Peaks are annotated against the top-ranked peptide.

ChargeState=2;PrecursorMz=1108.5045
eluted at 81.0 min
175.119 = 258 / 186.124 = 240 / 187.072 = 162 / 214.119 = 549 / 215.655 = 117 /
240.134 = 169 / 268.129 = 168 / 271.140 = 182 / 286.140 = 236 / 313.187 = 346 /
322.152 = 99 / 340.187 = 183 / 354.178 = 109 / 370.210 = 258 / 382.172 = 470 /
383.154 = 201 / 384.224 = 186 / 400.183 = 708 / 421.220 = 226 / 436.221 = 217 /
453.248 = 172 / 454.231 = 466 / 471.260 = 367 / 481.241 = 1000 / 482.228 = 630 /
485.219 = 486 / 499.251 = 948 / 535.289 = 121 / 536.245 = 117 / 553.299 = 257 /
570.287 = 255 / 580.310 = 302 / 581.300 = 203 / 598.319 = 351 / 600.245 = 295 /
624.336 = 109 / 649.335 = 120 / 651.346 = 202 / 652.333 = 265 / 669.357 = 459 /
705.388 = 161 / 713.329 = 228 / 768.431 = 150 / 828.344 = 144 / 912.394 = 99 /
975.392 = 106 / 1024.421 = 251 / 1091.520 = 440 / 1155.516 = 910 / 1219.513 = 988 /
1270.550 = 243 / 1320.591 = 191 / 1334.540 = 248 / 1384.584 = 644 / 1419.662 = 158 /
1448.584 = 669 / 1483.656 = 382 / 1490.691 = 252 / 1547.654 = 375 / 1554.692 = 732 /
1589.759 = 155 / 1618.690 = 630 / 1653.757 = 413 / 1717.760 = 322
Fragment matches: y(1) +R 175.119, y(2) +M(+15.99) 322.152, y(3) +Y 485.219, y(4) +D 600.245, y(5) +I 713.329, y(7) +M(+15.99)D 975.392, y(9) +PF 1219.513, y(10) +D 1334.540, y(11) +N 1448.584, y(12) +V 1547.654, y(13) +A 1618.690, y(14) +V 1717.760, b(2) +EG 187.072, b(3) +V 286.140, b(4) +N 400.183, b(5) +V 499.251, b(6) +V 598.319, b(7) +A 669.357, b(8) +V 768.431, y(3)-CH4SO 421.220, y(4)-CH4SO 536.245, y(5)-CH4SO 649.335, y(9)-CH4SO 1155.516, y(10)-CH4SO 1270.550, y(11)-CH4SO 1384.584, y(12)-CH4SO 1483.656, y(13)-CH4SO 1554.692, y(14)-CH4SO 1653.757, b(3)-H2O 268.129, b(4)-H2O 382.172, b(4)-NH3 383.154, b(5)-H2O 481.241, b(5)-NH3 482.228, b(6)-H2O 580.310, b(7)-H2O 651.346, b(7)-NH3 652.333, a(5) 471.260, VN-CO internal 186.124, VN internal 214.119, GVN internal 271.140, VNV internal 313.187, GVNV internal 370.210, NVVA internal 384.224
Sequences that fit:
1. EGVNVVAVNDPFM(+15.99)DIDYM(+15.99)R	99%
Mods: oxidation on M13 and oxidation on M18 | Formula: C95H146N24O33S2 | Explained intensity: 80% | Bond coverage: 15 of 18 | Species: Ectocarpus siliculosus | Observed mass: 2214.994 Da | Order not shown by the fragments: E1-G2, P11-F12, M13-D14

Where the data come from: Organism: Ectocarpus siliculosus. Proteolytic enzyme: trypsin. Fragmentation by HCD; spectra measured on Q Exactive HF-X.